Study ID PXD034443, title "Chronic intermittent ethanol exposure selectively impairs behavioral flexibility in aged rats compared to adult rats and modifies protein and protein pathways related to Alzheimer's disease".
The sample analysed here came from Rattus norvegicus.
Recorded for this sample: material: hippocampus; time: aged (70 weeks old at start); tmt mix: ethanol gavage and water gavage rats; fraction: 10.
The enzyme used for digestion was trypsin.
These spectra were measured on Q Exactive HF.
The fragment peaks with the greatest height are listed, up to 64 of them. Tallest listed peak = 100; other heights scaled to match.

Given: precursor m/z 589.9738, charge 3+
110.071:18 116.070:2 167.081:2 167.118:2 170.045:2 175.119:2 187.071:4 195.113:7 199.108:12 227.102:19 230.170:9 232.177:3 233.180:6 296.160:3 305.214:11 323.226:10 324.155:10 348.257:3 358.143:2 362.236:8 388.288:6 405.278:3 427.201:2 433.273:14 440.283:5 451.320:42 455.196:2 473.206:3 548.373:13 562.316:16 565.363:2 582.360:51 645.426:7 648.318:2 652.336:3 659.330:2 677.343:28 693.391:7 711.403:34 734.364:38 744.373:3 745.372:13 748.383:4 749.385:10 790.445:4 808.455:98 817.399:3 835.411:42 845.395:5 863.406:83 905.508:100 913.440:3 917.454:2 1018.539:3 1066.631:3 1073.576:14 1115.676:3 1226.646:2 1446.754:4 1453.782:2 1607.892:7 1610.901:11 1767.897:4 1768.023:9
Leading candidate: (+304.21)-GAEN(+0.98)GEPPEMK(+304.21) (99%)
PTMs: a TMTpro tag on the N-terminus, deamidation on N4 and a TMTpro tag on K11 | Chemical formula: C63[13C]14H124N14[15N]4O26S | Bonds covered: 10 of 10 | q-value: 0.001
Assigned peaks:
mz,ion
451.320,y(1)
582.360,y(2)
711.403,y(3)
808.455,y(4)
905.508,y(5)
362.236,b(1)
433.273,b(2)
562.316,b(3)
677.343,b(4)
734.364,b(5)
863.406,b(6)
693.391,y(3)-H2O
790.445,y(4)-H2O
659.330,b(4)-H2O
845.395,b(6)-H2O
405.278,a(2)
835.411,a(6)
1767.897,parent
167.118,internal PP-CO
187.071,internal GE
195.113,internal PP
199.108,internal EP-CO
227.102,internal EP
324.155,internal EPP
358.143,internal PEM
455.196,internal PPEM
305.214,cleaved tag